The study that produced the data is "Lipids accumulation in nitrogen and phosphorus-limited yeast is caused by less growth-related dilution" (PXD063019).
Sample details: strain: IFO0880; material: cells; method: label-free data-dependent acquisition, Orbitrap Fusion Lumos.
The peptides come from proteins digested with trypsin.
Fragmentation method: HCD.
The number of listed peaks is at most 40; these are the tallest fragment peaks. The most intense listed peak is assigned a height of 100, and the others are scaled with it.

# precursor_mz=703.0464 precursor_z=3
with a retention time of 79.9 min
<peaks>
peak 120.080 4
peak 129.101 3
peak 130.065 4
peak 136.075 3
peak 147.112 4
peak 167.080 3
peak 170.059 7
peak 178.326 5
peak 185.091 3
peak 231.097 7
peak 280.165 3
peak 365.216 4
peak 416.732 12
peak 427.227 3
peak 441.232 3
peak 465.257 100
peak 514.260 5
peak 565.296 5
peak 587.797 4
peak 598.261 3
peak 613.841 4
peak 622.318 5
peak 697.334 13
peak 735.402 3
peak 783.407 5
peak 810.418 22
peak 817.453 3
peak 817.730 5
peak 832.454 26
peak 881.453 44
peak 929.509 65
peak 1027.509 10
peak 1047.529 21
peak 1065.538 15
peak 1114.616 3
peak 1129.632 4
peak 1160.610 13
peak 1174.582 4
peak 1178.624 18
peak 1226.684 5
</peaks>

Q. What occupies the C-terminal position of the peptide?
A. K, lysine.

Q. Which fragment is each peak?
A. {"Imm-F": 120.08, "y1-H2O": 129.10, "y1": 147.11, "int(PS-H2O)": 167.08, "int(PS)": 185.09, "y3": 365.22, "y8++": 416.73, "b8++": 441.23, "y9++": 465.26, "int(PPIAAD)": 565.30, "b5": 598.26, "y12++": 613.84, "y6": 622.32, "b6": 697.33, "y7": 735.40, "b7": 810.42, "b8-CH4SO": 817.45, "y8": 832.45, "b8": 881.45, "y9": 929.51, "b10-H2O": 1047.53, "b10": 1065.54, "y11": 1129.63, "b11-H2O": 1160.61, "b11": 1178.62, "y12": 1226.68}

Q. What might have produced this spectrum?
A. ALHEM(+15.99)VIAPSLPPIAADFAK [firm]

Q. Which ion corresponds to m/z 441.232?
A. Peak m/z 441.232 -> b8++: the first 8 residues (ALHEMVIA), charge 2+.

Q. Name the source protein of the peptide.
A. Acetolactate synthase (FGENESH: predicted gene_7.528, A0A0K3CI38, Rhodotorula toruloides), residues 683 to 702.

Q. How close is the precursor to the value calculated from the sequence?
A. By calculation the m/z is 703.0467, which means an error of -0.5 ppm.